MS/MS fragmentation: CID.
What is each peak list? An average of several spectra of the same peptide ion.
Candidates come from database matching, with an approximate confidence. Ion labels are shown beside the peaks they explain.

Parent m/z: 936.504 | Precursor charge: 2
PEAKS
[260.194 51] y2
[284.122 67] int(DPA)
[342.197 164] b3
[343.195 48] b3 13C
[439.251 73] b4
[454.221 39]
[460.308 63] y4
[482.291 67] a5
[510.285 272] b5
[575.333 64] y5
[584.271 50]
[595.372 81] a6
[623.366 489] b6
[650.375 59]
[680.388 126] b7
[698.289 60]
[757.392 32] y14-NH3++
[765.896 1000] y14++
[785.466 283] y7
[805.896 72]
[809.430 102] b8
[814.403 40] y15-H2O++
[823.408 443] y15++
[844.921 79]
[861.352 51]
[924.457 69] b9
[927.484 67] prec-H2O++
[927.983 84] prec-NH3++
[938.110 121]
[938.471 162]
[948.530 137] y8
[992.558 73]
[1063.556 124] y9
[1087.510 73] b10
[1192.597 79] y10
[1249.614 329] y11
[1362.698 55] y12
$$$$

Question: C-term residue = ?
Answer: That is lysine (K).

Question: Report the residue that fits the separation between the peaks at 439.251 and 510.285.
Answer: That is a gap of 71.034, so it matches alanine (A) (residue mass 71.037).

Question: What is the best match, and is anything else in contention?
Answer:
1. LIDPALGEDYPIDSILK [very strong]

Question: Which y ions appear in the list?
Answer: y2, y4, y5, y7, y8, y9, y10, y11, y12, y14 and y15.

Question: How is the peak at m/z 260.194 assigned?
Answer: The ion y2 gives the peak at m/z 260.194; it corresponds to the last 2 residues (LK), charge 1+.